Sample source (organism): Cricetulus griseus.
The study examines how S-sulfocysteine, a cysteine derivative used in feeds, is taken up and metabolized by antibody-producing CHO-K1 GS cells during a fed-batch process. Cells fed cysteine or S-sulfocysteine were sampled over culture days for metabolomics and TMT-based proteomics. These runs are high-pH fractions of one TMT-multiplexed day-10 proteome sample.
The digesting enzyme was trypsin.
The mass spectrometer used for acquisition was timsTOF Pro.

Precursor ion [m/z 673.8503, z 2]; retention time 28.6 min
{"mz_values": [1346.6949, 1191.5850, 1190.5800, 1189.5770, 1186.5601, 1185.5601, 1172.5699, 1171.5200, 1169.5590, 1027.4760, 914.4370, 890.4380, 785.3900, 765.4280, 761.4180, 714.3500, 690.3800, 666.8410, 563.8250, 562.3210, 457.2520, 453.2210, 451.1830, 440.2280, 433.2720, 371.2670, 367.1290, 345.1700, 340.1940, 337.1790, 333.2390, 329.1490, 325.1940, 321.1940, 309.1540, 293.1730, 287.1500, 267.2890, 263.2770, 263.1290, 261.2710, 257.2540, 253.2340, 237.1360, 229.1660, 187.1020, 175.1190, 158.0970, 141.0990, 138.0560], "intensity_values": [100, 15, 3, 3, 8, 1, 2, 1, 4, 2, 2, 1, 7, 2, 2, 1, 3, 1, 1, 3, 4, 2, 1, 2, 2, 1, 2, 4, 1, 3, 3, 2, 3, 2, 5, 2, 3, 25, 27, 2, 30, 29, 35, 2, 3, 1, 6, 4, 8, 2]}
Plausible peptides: {"(tmtpro)-QEAGAEGGPAR": "90%"}
PTMs: a TMTpro tag on the N-terminus
Elemental formula: C49[13C]7H92N16[15N]2O20
Matched intensity: 35%
Cleavages seen: 7 of 10
Protein match: Box C/D snoRNA protein 1 (Znhit6, A0A8C2MGK8)
Protein's organism: Cricetulus griseus
Stretches of unproven order: G7-A10
What each peak is: y1 at 175.1190; b1 at 433.2720; y5-NH3 at 440.2280; y5 at 457.2520; b2 at 562.3210; b4 at 690.3800; y8 at 714.3500; b5 at 761.4180; y9 at 785.3900; b6 at 890.4380; y10 at 914.4370; b10 at 1172.5699; parent at 1346.6949